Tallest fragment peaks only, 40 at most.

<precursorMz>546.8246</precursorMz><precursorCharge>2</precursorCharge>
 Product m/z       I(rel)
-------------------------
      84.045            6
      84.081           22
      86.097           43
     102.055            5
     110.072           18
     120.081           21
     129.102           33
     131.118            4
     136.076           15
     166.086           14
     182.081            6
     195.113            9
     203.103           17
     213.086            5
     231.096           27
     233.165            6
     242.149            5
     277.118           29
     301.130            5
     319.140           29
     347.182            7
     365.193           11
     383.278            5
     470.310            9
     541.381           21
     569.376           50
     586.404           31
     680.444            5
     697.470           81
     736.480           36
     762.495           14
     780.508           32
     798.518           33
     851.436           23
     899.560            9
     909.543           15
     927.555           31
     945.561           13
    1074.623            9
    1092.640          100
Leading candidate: RILSVKTEF 0.99
Theoretical neutral mass: 1091.6339 Da
Explained intensity: 69%
Backbone bonds with an ion: 6 of 8
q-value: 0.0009
Peak assignments:
84.045 E-H2O immonium
84.081 K-NH3 immonium
86.097 L/I immonium
102.055 E immonium
120.081 F immonium
166.086 y1
203.103 internal TE-CO
213.086 internal TE-H2O
231.096 internal TE
277.118 y2-H2O
347.182 y6-NH3(2+)
383.278 b3
470.310 b4
541.381 a5
569.376 b5
680.444 b6-NH3
697.470 b6
780.508 b7-H2O
798.518 b7
899.560 a8
909.543 b8-H2O
927.555 b8
1092.640 precursor

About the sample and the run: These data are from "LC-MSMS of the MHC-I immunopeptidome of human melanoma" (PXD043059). The sample was prepared from Homo sapiens. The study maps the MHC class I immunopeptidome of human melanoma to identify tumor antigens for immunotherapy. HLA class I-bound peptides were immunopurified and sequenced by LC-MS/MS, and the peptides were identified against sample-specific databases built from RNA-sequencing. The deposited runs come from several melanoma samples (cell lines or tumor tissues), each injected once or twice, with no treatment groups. Recorded for this sample: extract: MHC class I immunoprecipitated peptides. No protease step here; the peptides were measured undigested. MS instrument: orbitrap.